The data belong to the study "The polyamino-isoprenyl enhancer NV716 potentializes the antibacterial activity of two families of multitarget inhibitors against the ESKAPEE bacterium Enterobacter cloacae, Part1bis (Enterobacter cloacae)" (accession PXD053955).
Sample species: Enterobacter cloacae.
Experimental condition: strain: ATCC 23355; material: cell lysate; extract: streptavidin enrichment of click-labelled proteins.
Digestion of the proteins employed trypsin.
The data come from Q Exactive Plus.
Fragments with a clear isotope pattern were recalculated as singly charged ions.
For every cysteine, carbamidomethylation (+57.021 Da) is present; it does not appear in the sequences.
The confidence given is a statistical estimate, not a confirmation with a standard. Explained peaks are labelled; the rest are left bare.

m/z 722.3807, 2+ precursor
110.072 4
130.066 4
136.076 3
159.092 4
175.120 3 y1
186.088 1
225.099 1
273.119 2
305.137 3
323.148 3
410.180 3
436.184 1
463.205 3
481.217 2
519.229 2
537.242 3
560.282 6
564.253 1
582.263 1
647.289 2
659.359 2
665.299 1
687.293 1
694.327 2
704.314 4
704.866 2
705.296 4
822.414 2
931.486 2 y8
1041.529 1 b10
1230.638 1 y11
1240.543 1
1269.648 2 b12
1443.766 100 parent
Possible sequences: {"GRGEISAIQEVER": 0.90}
Modified residues: none
Formula: C59H102N20O22
Error: -0.6 ppm
Share of listed intensity explained: 61%
Measured neutral mass: 1442.747 Da
Order not fixed by the main ion series: G1-R2, G3-I5, S6-E10, V11-E12